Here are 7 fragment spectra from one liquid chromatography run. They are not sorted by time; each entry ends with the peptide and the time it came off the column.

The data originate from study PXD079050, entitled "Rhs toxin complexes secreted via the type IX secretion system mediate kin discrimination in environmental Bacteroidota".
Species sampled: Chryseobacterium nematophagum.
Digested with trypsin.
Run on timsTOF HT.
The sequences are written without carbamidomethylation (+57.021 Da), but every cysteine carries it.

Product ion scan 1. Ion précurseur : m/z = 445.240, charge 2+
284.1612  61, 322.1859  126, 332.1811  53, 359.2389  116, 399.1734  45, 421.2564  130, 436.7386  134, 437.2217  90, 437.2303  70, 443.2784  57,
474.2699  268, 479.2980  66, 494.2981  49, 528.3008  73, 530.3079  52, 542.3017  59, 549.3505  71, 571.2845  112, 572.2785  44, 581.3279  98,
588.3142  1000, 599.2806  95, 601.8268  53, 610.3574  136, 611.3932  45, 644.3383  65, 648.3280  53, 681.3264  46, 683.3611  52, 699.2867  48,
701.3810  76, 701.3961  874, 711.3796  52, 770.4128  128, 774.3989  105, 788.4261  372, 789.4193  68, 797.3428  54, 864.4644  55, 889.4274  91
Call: TSLNDALR (prob. 0.99)
Labelled peaks:
| m/z | ion |
|---|---|
| 284.1612 | b3-H2O |
| 359.2389 | y3 |
| 474.2699 | y4 |
| 571.2845 | y5-NH3 |
| 588.3142 | y5 |
| 701.3961 | y6 |
| 770.4128 | y7-H2O |
| 788.4261 | y7 |
Retention time: 27.9 min

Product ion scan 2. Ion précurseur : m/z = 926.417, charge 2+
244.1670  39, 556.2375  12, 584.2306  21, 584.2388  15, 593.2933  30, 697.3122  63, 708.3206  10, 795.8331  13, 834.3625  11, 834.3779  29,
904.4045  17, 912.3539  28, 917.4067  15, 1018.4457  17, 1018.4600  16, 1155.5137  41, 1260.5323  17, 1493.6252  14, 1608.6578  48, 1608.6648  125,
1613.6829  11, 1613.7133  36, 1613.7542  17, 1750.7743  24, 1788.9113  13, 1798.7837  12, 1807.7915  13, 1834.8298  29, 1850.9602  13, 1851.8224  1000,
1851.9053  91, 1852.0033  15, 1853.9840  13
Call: THSEEIHYFDYADPK (prob. 0.99)
Labelled peaks:
| m/z | ion |
|---|---|
| 244.1670 | y2 |
| 556.2375 | a5 |
| 584.2306 | b5 |
| 593.2933 | y5 |
| 697.3122 | b6 |
| 708.3206 | y6 |
| 795.8331 | b13-H2O^2 |
| 834.3779 | b7 |
| 917.4067 | prec-H2O^2 |
| 1018.4457 | y8 |
| 1155.5137 | y9 |
| 1493.6252 | b12 |
| 1608.6578 | b13 |
| 1613.7133 | y13 |
| 1750.7743 | y14 |
| 1851.8224 | prec |
Retention time: 31.5 min

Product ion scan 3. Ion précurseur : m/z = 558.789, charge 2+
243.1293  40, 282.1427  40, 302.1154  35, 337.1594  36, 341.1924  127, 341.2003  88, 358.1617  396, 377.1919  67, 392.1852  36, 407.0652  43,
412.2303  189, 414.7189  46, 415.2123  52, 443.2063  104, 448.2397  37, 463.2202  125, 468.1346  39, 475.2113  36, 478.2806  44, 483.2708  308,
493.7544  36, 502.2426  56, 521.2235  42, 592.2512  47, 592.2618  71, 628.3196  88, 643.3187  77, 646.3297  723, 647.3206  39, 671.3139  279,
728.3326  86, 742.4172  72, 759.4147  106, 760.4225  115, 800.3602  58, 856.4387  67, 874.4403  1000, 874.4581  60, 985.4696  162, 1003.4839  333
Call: LEDIYAAHGK (prob. 0.99)
Labelled peaks:
| m/z | ion |
|---|---|
| 337.1594 | AAHG internal |
| 341.1924 | y3 |
| 358.1617 | b3 |
| 412.2303 | y4 |
| 443.2063 | YAAH internal |
| 463.2202 | DIYA internal |
| 483.2708 | y5 |
| 502.2426 | y9^2 |
| 521.2235 | EDIY internal |
| 646.3297 | y6 |
| 759.4147 | y7 |
| 874.4403 | y8 |
| 985.4696 | y9-H2O |
| 1003.4839 | y9 |
Retention time: 23.2 min

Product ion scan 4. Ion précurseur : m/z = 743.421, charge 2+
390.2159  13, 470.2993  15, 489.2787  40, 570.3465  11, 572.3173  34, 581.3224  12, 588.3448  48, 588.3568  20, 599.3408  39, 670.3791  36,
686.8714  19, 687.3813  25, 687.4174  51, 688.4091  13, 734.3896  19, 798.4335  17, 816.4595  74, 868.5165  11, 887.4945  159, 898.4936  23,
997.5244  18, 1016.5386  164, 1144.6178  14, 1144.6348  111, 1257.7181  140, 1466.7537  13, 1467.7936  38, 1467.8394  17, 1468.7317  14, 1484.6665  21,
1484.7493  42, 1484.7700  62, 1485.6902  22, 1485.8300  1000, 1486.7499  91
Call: LDLKEAEVVVSAGR (prob. 0.99)
Labelled peaks:
| m/z | ion |
|---|---|
| 470.2993 | b4 |
| 489.2787 | y5 |
| 588.3448 | y6 |
| 599.3408 | b5 |
| 670.3791 | b6 |
| 686.8714 | y13^2 |
| 687.4174 | y7 |
| 816.4595 | y8 |
| 887.4945 | y9 |
| 898.4936 | b8 |
| 1016.5386 | y10 |
| 1144.6348 | y11 |
| 1257.7181 | y12 |
| 1485.8300 | prec |
Retention time: 40.9 min

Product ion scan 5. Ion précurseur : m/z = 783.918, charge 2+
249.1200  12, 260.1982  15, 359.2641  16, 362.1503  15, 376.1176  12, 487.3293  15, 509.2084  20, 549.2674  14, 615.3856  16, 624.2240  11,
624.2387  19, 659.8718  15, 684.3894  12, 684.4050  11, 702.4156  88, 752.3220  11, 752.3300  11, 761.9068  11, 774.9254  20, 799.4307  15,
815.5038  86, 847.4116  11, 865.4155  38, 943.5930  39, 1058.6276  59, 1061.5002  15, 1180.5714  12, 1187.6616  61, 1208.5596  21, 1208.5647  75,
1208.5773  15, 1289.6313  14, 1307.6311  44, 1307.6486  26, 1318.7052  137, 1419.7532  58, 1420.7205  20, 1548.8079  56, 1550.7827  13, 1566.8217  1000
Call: FTMEDKLSQQVIK (prob. 0.99)
Labelled peaks:
| m/z | ion |
|---|---|
| 249.1200 | b2 |
| 260.1982 | y2 |
| 359.2641 | y3 |
| 362.1503 | b3-H2O |
| 376.1176 | MED internal |
| 487.3293 | y4 |
| 509.2084 | b4 |
| 615.3856 | y5 |
| 624.2387 | b5 |
| 684.4050 | y6-H2O |
| 702.4156 | y6 |
| 752.3300 | b6 |
| 815.5038 | y7 |
| 847.4116 | b7-H2O |
| 865.4155 | b7 |
| 943.5930 | y8 |
| 1058.6276 | y9 |
| 1180.5714 | a10 |
| 1187.6616 | y10 |
| 1208.5596 | b10 |
| 1289.6313 | b11-H2O |
| 1307.6311 | b11 |
| 1318.7052 | y11 |
| 1419.7532 | y12 |
| 1420.7205 | b12 |
| 1566.8217 | prec |
Retention time: 36.3 min

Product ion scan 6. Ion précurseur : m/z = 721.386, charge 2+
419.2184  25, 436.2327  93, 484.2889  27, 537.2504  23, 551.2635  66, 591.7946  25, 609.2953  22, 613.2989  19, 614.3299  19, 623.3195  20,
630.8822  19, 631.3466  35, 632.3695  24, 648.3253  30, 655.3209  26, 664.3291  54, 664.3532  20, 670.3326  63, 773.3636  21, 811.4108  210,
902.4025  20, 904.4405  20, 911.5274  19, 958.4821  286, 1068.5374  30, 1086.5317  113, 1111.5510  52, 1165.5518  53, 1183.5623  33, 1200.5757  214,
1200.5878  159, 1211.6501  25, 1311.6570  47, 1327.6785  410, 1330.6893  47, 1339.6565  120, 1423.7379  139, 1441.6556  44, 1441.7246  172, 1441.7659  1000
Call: IKNQFFLDNFR (prob. 0.99)
Labelled peaks:
| m/z | ion |
|---|---|
| 436.2327 | y3 |
| 484.2889 | b4 |
| 537.2504 | NQFF internal |
| 551.2635 | y4 |
| 591.7946 | y9-H2O^2 |
| 614.3299 | b5-NH3 |
| 631.3466 | b5 |
| 664.3532 | y5 |
| 811.4108 | y6 |
| 958.4821 | y7 |
| 1068.5374 | y8-H2O |
| 1086.5317 | y8 |
| 1183.5623 | y9-NH3 |
| 1200.5757 | y9 |
| 1311.6570 | y10-NH3 |
| 1441.7659 | prec |
Retention time: 42.4 min

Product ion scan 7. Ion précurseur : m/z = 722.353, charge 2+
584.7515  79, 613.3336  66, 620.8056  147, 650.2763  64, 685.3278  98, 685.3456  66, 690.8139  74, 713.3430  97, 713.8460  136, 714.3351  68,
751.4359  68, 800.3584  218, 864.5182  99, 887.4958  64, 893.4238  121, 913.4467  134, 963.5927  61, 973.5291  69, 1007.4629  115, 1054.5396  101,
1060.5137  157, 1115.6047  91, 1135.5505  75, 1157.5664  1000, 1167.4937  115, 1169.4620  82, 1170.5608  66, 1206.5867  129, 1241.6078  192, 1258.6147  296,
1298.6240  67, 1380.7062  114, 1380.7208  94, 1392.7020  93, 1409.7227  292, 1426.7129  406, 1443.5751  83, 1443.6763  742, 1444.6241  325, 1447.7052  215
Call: ANTPFIDSCYKK (prob. 0.99)
Labelled peaks:
| m/z | ion |
|---|---|
| 620.8056 | y10-H2O^2 |
| 685.3278 | y5 |
| 713.3430 | prec-H2O^2 |
| 713.8460 | prec-H2O^2 iso1 |
| 800.3584 | y6 |
| 913.4467 | y7 |
| 1060.5137 | y8 |
| 1157.5664 | y9 |
| 1258.6147 | y10 |
Retention time: 28.3 min